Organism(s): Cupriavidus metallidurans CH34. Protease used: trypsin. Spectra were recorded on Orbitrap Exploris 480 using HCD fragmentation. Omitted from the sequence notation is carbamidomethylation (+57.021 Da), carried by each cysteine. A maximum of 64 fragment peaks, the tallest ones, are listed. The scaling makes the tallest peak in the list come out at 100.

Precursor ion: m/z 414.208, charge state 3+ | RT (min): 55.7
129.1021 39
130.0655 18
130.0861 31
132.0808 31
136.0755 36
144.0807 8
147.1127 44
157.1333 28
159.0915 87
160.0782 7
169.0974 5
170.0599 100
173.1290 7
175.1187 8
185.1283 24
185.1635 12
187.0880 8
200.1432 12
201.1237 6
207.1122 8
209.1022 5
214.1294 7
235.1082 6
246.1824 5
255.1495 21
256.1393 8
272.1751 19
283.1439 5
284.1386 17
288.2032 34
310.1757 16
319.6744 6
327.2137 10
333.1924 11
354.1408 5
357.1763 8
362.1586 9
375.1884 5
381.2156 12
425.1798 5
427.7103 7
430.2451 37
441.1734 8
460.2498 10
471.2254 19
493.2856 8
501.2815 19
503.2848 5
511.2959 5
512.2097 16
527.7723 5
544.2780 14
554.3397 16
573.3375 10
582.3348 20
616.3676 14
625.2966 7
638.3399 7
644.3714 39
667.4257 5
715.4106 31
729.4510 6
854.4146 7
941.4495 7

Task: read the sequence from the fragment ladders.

Precursor neutral mass is 1239.602 Da (m/z 414.208, charge state 3+).

The y-ion series, read from the C-terminus, with a start of 19.018 (water plus a proton):
y1 147.1127: +128.0949 = K
y2 333.1924: +186.0797 = W
y3 430.2451: +97.0527 = P
y4 501.2815: +71.0364 = A
y5 638.3399: +137.0584 = H
y7 854.4146: +216.0747 = a gap consistent with D + T, or E + S
y8 941.4495: +87.0349 = S
Last y -> MH+ (whole peptide): 299.16 = a gap consistent with L/I + W

Putting the steps together: <299.16>S<216.0747>HAPWK. This is not a full sequence.

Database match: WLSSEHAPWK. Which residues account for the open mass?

299.16 Da is WL, whose residues add up to 299.163.
216.0747 Da is SE, whose residues add up to 216.075.
Calculated mass 1239.604 Da; observed 1239.602 Da.

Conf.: 0.99
Fragment assignments: 147.11 is y1, 333.19 is y2, 430.25 is y3, 501.28 is y4, 638.34 is y5, 319.67 is y5++, 854.41 is y7, 427.71 is y7++, 941.45 is y8, 471.23 is y8++, 527.77 is y9++, 129.10 is y1-H2O, 130.09 is y1-NH3, 207.11 is y3-NH3++, 375.19 is y6-H2O++, 272.18 is a2, 354.14 is int(SEH), 425.18 is int(SEHA), 441.17 is int(SSEH), 159.09 is Imm-W
Looks chimeric with: GRLPSALYAYK, charge 3, m/z 413.57; its peaks: 214.13 is b2, 310.18 is y2, 327.21 is b3, 381.22 is y3, 511.30 is b5, 544.28 is y4, 582.33 is b6